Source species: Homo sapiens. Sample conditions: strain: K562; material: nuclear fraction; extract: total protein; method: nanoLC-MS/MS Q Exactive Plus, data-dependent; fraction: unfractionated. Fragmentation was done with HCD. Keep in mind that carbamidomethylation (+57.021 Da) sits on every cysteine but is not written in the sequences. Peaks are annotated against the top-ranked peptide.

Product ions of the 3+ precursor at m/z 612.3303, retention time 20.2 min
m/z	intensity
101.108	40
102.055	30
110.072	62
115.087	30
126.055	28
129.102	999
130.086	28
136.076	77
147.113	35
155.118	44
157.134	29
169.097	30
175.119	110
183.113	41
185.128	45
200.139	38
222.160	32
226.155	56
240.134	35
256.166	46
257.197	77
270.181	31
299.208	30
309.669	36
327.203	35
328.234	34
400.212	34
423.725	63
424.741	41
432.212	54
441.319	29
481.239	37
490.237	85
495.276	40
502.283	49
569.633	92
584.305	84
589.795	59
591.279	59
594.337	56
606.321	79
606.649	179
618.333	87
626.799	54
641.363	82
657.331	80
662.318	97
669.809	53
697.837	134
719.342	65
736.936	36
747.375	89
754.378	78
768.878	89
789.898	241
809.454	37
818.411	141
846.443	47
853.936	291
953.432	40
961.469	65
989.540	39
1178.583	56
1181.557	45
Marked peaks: y1 +R (175.119) | y4 +NNS (490.237) | y5 +K (618.333) | y5^2 (309.669) | y6 +E (747.375) | y7 +V (846.443) | y7^2 (423.725) | y8 +D (961.469) | y8^2 (481.239) | y10 +GY (1181.557) | y10^2 (591.279) | y11^2 +A (626.799) | y12^2 +A (662.318) | y13^2 +A (697.837) | y14^2 +L (754.378) | y15^2 +A (789.898) | y16^3 +K (569.633) | b2 +KK (257.197) | b2^2 (129.102) | b3 +A (328.234) | b4 +L (441.319) | b10 (989.540) | b10^2 (495.276) | a1 (101.108) | parent-H2O^3 (606.321) | parent-NH3^3 (606.649) | int AL-CO (157.134) | int AL (185.128) | int ALA (256.166) | int ALAA (327.203) | Imm-E (102.055) | Imm-Y (136.076)
Interpretation: KKALAAAGYDVEKNNSR (prob. 0.99)
Modifications: none
Chemical formula: C78H131N25O26
Monoisotopic mass: 1833.9697 Da
Error: -0.3 ppm
Bonds covered: 13 of 16
Stretches of unproven order: G8-Y9, N14-S16
Apparently also in the isolation window: KAVVVCPKDEDYKQR, 3+, precursor 612.32. Ions: b2 (200.139) | b3 (299.208) | y4 (594.337) | y7 (953.432) | y9 (1178.583)